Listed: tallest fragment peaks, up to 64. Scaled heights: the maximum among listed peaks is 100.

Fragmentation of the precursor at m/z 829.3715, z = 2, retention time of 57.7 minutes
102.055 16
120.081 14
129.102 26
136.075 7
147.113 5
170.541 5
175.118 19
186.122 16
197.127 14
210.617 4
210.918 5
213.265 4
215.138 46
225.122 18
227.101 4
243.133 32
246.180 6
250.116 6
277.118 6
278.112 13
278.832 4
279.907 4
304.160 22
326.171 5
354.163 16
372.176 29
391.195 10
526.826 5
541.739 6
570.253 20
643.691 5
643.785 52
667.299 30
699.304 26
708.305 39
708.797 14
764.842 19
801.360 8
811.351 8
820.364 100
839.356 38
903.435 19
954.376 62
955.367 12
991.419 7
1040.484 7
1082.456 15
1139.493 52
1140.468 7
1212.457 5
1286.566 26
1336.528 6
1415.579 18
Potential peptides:
- EIEFGKDGDFSEER (secure)
Modifications: none
Elemental formula: C71H104N18O28
Theoretical neutral mass: 1656.7267 Da
Backbone bonds with an ion: 10 of 13
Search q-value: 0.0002
From protein: methionine--tRNA ligase (AXG93_4022s1150, A0A176W0G5)
Protein positions: 472-485
Neutral mass: 1656.728 Da
Residues the ladder does not order: G8-D9, F10-E12
Ions assigned: 102.055: a1, 120.081: immonium F, 175.118: y1, 186.122: internal GK, 215.138: a2, 225.122: b2-H2O, 243.133: b2, 277.118: internal EF, 304.160: y2, 354.163: b3-H2O, 372.176: b3, 541.739: y9(2+), 570.253: y10(2+), 643.785: y11(2+), 667.299: y5, 699.304: y12-H2O(2+), 708.305: y12(2+), 764.842: y13(2+), 820.364: precursor-H2O(2+), 839.356: y7, 954.376: y8, 1139.493: y10, 1286.566: y11

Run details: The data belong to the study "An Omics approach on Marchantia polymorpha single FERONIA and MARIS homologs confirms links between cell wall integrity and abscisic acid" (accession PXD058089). The sample analysed here came from Marchantia polymorpha. Recorded for this sample: run type: fraction series; material: thallus with rhizoids; pooled conditions: Tak-1, Tak-2, Mpfer-1, Mpmri-1; extract: strong cation exchange fractionation; fraction: SCX fraction 7. Digestion of the proteins employed trypsin. Setup: Q Exactive Plus, HCD.